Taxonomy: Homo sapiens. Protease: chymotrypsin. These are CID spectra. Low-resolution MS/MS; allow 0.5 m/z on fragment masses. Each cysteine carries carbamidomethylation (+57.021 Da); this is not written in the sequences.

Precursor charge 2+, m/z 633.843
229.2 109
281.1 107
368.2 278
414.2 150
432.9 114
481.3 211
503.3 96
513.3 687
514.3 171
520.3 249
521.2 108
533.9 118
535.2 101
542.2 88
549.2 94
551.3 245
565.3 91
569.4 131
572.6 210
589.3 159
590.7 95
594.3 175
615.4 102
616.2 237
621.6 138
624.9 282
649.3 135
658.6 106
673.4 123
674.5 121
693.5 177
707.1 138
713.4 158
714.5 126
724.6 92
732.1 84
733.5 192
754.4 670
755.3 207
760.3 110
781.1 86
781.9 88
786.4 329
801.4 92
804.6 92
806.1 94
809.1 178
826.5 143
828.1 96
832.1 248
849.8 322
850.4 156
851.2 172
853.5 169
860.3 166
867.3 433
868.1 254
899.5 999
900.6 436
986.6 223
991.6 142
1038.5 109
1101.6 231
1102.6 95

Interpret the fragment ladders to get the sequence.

Given a precursor m/z of 633.843 and a charge of 2+, the neutral mass equals 1265.671 Da.

y ladder, starting at 19.018 for water plus a proton, read from the C-terminus:
y2 281.1: +262.1 = a gap (could be D + F, or D + M(+15.99), or M + M, or V + Y, in either order)
y3 368.2: +87.1 = S
y4 481.3: +113.1 = L/I
y5 594.3: +113.0 = L/I
y6 754.4: +160.1 = C(+57.02)
y7 853.5: +99.1 = V
Between the last y ion and the whole peptide (MH+): 413.2 = a gap (residues unknown)

b series (read from the N-terminus; start 1.007, a proton):
b(n) 414.2: +413.2 = a gap (residues unknown)
b(n) 513.3: +99.1 = V
b(n) 673.4: +160.1 = C(+57.02)
b(n) 786.4: +113.0 = L/I
b(n) 899.5: +113.1 = L/I
b(n) 986.6: +87.1 = S
b(n) 1101.6: +115.0 = D
Between the last b ion and the whole peptide (MH+ - H2O): 147.1 = F

The steps fix (413.2 Da)VCLLSDF, where a mass stands for residues that they leave open. Leu and Ile weigh the same, so both are written L.

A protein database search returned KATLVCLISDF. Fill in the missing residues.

The gap of 413.2 is KATL, calculated 413.264.
Calculated mass 1265.669 Da; observed 1265.671 Da.

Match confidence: 0.99
Labelled peaks:
281.1  y2+
368.2  y3+
414.2  b4+
481.3  y4+
513.3  b5+
514.3  b5+ 13C
594.3  y5+
624.9  precursor-H2O++
673.4  b6+
754.4  y6+
755.3  y6+ 13C
786.4  b7+
853.5  y7+
899.5  b8+
900.6  b8+ 13C
986.6  b9+
1101.6  b10+
1102.6  b10+ 13C